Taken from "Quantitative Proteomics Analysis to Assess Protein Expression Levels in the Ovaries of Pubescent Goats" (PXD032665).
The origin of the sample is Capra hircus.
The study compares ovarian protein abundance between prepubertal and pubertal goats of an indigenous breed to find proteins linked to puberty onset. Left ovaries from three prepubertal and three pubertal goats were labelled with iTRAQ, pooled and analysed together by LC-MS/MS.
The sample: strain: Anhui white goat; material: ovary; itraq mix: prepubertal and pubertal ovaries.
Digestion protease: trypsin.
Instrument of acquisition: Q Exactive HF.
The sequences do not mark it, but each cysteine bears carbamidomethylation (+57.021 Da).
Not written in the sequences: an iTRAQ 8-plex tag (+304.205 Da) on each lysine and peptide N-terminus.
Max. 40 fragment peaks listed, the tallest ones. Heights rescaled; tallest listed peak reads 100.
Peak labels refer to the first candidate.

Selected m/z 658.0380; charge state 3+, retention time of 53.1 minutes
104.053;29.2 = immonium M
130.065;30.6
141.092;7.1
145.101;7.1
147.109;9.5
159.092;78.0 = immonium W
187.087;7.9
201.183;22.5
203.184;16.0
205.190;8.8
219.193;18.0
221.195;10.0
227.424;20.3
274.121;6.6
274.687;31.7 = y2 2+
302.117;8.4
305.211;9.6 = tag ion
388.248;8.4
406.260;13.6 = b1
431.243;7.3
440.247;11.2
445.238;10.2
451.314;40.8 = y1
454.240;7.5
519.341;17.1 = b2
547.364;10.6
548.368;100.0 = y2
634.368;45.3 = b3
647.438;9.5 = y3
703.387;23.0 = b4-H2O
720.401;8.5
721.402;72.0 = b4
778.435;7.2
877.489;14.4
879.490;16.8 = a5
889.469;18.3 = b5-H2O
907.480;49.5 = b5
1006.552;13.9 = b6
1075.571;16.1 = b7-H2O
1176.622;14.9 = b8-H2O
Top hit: TIDSWVSTMVPK
Probability: 0.99
Other possibilities: -
Mods: only the fixed ones
Formula: C75[13C]14H146N20[15N]2O25S
Calculated mass: 1971.0961 Da
Matched intensity: 70%